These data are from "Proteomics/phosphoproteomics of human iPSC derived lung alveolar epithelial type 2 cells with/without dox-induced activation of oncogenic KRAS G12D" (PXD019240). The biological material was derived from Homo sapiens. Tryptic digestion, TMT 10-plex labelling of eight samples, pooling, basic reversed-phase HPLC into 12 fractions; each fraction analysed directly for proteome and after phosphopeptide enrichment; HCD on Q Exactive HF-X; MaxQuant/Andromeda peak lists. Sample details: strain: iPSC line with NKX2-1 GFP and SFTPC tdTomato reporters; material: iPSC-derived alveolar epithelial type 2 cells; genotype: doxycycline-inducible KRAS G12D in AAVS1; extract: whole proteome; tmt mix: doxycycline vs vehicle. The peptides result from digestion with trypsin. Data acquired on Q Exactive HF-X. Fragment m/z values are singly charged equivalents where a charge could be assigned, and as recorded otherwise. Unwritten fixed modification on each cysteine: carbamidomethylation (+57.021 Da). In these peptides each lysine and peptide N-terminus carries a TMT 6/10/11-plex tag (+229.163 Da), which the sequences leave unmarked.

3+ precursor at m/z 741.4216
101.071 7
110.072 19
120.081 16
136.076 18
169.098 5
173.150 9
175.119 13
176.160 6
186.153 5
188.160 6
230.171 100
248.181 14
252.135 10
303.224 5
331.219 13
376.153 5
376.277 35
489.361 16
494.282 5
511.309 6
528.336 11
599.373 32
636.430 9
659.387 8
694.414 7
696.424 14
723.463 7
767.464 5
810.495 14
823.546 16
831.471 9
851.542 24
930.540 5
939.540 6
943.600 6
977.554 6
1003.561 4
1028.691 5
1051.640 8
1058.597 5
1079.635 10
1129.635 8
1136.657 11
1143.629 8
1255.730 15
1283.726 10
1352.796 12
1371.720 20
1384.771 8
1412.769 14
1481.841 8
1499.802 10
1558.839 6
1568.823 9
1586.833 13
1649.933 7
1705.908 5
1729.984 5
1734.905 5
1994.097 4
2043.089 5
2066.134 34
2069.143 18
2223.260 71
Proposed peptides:
1. TYKPMGFESSFLK (confident)
Calculated monoisotopic mass: 2221.2425 Da
Intensity explained: 51%
Backbone bonds with an ion: 11 of 12
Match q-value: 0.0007
Taxon: Homo sapiens
Neutral mass: 2221.243 Da
Peak identities: 120.081 [Imm-F], 136.076 [Imm-Y], 230.171 [tag ion], 303.224 [a1], 331.219 [b1], 376.277 [y1], 489.361 [y2], 494.282 [b2], 636.430 [y3], 723.463 [y4], 810.495 [y5], 823.546 [a3], 851.542 [b3], 939.540 [y6], 1051.640 [a5], 1079.635 [b5], 1136.657 [b6], 1143.629 [y8], 1255.730 [a7], 1283.726 [b7], 1371.720 [y10], 1384.771 [a8], 1412.769 [b8], 1499.802 [b9], 1558.839 [a10], 1568.823 [b10-18], 1586.833 [b10]